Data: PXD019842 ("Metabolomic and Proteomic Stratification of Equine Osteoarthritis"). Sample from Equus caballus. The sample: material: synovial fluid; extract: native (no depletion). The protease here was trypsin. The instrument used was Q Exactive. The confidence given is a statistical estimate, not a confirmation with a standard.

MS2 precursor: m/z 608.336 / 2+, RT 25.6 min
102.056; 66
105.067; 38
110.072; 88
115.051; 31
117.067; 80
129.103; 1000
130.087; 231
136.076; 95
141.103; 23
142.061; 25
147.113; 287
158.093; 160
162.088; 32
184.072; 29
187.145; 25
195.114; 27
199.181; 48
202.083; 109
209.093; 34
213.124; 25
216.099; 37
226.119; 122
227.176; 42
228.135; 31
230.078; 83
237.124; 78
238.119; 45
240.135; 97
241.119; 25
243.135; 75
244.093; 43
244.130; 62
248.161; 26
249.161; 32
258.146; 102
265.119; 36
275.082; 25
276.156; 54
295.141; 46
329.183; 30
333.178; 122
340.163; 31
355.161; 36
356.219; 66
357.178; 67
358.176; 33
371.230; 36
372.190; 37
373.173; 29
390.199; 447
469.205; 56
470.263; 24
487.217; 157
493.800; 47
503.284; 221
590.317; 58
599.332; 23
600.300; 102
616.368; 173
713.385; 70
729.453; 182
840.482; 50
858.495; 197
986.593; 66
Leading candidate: KNEDLLNEIK, probability 0.90; KNEDLLNIEK, probability 0.05
Share of listed intensity explained: 49%; Organism: Equus caballus; Measured neutral mass: 1214.657 Da; Residues whose order the peaks leave open: K1-E3, N7-I9
Marked peaks (best match):
| m/z | ion |
|---|---|
| 147.11 | y1 |
| 503.28 | y4 |
| 616.37 | y5 |
| 729.45 | y6 |
| 372.19 | b3 |
| 487.22 | b4 |
| 600.30 | b5 |
| 713.39 | b6 |
| 129.10 | y1-H2O |
| 130.09 | y1-NH3 |
| 371.23 | y3-H2O |
| 226.12 | b2-NH3 |
| 355.16 | b3-NH3 |
| 469.21 | b4-H2O |
| 599.33 | precursor-H2O++ |
| 357.18 | int. LNE |
| 470.26 | int. LLNE |
| 102.06 | Imm-E |